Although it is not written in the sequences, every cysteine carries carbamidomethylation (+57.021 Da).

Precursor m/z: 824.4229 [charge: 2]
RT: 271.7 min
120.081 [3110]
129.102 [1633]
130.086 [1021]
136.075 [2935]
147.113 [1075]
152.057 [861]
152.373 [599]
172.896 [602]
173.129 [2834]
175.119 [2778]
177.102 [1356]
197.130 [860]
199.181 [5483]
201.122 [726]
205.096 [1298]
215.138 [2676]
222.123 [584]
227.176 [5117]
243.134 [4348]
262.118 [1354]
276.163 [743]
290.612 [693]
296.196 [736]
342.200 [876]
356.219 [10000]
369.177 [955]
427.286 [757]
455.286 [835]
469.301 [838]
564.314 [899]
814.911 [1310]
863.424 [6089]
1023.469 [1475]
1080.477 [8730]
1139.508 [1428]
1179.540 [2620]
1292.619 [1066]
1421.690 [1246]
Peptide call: ILELVGCPSDEFIR - almost certain, 99%
Mods: only the fixed ones | Precursor mass error: -1.5 ppm | Intensity explained: 70% | Backbone bonds with an ion: 8 of 13 | From protein: mitogen-activated protein kinase (TRIADDRAFT_50163, B3RUV0) | Measured neutral mass: 1646.831 Da | Order not shown by the fragments: P8-D10, E11-I13
Peak assignments:
ion	m/z
Imm-F	120.081
y1	175.119
a2	199.181
internal-LE-CO	215.138
b2	227.176
internal-LE	243.134
internal-ELV	342.200
b3	356.219
internal-LELV	455.286
b4	469.301
y4	564.314
y7	863.424
y8	1023.469
y9	1080.477
y10	1179.540
y11	1292.619
y12	1421.690

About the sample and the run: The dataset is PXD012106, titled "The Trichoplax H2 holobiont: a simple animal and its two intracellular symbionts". The sample originates from Trichoplax sp. H2. Sample conditions: material: whole animals. Proteins were digested with trypsin. Instrument: Q Exactive; fragmentation: HCD.